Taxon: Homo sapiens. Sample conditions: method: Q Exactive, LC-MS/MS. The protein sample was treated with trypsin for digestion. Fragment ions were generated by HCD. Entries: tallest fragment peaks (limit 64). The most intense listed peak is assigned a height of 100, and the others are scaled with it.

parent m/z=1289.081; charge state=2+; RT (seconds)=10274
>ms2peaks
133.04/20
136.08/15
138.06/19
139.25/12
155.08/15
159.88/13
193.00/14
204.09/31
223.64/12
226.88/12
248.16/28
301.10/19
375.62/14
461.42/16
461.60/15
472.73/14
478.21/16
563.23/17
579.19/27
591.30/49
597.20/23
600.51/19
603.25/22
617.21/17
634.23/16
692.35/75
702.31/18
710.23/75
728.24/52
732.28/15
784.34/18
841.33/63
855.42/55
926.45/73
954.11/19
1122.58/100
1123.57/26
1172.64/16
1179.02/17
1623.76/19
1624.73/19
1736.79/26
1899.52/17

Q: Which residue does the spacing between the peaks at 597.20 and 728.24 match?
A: The two peaks differ by 131.04; this matches methionine (M), residue mass 131.04.

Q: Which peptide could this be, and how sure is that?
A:
1. DYC(+57.02)GTMIIDGEEAPVAYTLDDTK - 0.99

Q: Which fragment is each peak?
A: C(cam) immonium = 133.04, Y immonium = 136.08, y2 = 248.16, y4 = 478.21, b5-H2O = 579.19, y5 = 591.30, b5 = 597.20, y6 = 692.35, b6-H2O = 710.23, b6 = 728.24, b7 = 841.33, y7 = 855.42, y8 = 926.45, y10 = 1122.58, y15 = 1623.76, y16 = 1736.79

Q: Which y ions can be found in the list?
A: y2, y4, y5, y6, y7, y8, y10, y15 and y16.

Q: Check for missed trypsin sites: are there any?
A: Zero.

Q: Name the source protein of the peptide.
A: Amine oxidase [flavin-containing] B (MAOB, P27338), residues 310 to 332.

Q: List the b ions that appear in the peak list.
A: b5, b6 and b7.